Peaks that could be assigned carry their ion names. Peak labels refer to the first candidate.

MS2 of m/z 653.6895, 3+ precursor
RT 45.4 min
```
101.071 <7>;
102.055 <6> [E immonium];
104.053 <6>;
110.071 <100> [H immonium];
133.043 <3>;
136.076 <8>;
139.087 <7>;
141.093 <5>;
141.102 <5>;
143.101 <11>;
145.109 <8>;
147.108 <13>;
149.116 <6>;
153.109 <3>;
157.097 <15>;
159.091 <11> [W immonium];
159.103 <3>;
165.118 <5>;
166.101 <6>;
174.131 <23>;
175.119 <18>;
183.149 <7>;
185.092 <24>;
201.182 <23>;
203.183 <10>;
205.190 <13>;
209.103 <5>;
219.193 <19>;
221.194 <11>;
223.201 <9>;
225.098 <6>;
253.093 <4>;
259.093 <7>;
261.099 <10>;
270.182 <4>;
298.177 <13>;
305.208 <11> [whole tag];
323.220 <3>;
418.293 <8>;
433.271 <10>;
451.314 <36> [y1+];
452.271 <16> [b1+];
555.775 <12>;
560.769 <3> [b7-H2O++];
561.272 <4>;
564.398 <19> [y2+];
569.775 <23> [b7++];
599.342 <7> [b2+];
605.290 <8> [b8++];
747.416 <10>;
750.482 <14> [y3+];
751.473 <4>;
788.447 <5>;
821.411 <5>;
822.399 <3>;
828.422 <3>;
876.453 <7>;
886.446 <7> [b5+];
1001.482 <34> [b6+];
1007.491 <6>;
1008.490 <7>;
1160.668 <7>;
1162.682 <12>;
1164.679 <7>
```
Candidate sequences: {"(itraq8)-FFGTEDHAWIK(itraq8)": "99%"}
Modifications: an iTRAQ 8-plex tag on the N-terminus and an iTRAQ 8-plex tag on K11; Calculated mass: 1958.0512 Da; Explained intensity: 41%; Bonds covered: 8 of 10

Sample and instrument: Digestion: trypsin. Source instrument: Q Exactive.